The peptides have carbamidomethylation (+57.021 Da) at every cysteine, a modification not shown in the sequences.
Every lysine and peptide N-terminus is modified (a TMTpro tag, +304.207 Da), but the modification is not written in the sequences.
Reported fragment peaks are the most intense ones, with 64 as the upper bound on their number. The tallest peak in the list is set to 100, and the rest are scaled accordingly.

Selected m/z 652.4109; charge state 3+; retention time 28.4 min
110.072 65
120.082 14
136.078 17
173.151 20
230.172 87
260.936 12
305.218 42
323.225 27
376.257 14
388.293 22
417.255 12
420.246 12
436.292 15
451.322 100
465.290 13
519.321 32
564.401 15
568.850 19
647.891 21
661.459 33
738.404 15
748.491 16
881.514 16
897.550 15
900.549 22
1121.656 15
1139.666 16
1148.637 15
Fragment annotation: 305.22 (whole tag) | 376.26 (b1) | 451.32 (y1) | 519.32 (b4(2+)) | 564.40 (y2) | 568.85 (b5(2+)) | 647.89 (b7(2+)) | 661.46 (y3) | 748.49 (y4)
Ranked matches:
* ANKDVASPLK	almost certain, 99%
PTMs: only the fixed ones | Elemental formula: C69[13C]21H154N16[15N]6O24 | Monoisotopic mass: 1954.2033 Da | Bond coverage: 7 of 9 | Organism: Mus musculus | Precursor neutral mass: 1954.211 Da

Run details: The sample derives from Mus musculus. Recorded for this sample: material: medial prefrontal cortex. Digest: trypsin. The mass spectrometer used for acquisition was Orbitrap Fusion Lumos.